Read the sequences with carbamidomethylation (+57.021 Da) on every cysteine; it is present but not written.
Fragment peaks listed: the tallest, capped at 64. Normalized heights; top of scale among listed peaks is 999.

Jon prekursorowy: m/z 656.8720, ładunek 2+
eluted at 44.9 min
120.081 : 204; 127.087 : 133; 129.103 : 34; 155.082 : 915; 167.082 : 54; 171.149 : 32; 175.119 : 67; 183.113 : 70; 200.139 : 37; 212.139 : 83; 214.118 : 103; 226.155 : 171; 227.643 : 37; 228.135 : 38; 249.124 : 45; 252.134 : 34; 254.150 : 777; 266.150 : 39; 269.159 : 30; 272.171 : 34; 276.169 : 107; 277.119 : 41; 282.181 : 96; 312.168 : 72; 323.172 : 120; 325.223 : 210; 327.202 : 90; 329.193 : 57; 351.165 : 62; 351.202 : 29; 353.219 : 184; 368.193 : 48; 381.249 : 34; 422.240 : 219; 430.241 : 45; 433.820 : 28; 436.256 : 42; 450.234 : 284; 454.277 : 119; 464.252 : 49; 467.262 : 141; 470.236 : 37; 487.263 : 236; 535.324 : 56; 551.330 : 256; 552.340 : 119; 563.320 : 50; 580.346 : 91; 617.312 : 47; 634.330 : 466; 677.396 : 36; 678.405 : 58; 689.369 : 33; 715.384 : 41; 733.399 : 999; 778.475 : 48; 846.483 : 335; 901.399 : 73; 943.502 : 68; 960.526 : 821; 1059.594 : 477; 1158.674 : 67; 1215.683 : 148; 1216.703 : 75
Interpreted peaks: y1 at 175.119, y2 at 272.171, y3 at 329.193, y4 at 430.241, y5 at 487.263, y6 at 634.330, y7 at 733.399, y8 at 846.483, y9 at 960.526, y10 at 1059.594, y11 at 1158.674, y12 at 1215.683, b2 at 155.082, b3 at 254.150, b4 at 353.219, b5 at 467.262, b6 at 580.346, y3-NH3 at 312.168, y5-NH3 at 470.236, y7-H2O at 715.384, y9-NH3 at 943.502, b5-NH3 at 450.234, b6-NH3 at 563.320, a2 at 127.087, a3 at 226.155, a4 at 325.223, internal NI-CO at 200.139, internal VN at 214.118, internal NI at 228.135, internal VNI at 327.202, immonium F at 120.081
Candidate: PGVVNIVFGTGPR (secure)
Modifications: none | Molecular formula: C60H97N17O16 | Intensity explained: 77% | Source protein: 2-aminomuconic semialdehyde dehydrogenase (ALDH8A1, Q9H2A2) | Location: 201-213 | Taxon: Homo sapiens | Measured neutral mass: 1311.729 Da | Order not shown by the fragments: none

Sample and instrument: The biological material was derived from Homo sapiens. Fragmentation was carried out by HCD.